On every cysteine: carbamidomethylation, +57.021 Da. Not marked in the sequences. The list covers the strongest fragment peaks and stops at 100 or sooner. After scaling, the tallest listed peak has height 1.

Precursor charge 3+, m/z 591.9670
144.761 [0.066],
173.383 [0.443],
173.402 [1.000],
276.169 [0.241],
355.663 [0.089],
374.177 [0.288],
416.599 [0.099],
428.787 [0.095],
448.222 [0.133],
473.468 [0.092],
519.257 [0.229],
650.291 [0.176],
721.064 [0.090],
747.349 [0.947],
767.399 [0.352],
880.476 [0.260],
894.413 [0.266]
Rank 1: ELGDPLAALFPMAGDTR
How sure: 0.90
Competing matches: none found
Modified residues: none
Molecular formula: C78H124N20O25S
Precursor error: +1.4 ppm
Explained intensity: 59%
Cleavages seen: 7 of 16
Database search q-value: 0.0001
Protein match: Peptidase M20 dimerisation domain-containing protein (FEAC_27960, A0A0D8FQP2)
Taxon: Ferrimicrobium acidiphilum
Observed mass: 1772.879 Da
Peak labels: y2 at 276.169 | y7^2 at 374.177 | y4 at 448.222 | y5 at 519.257 | y6 at 650.291 | y7 at 747.349 | b8 at 767.399 | b9 at 880.476 | y8 at 894.413

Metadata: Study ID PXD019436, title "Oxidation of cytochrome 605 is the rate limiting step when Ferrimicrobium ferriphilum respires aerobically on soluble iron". Material from Ferrimicrobium acidiphilum DSM 19497 was analysed. The enzyme used for digestion was trypsin. MS/MS on Orbitrap Fusion, fragmentation by HCD.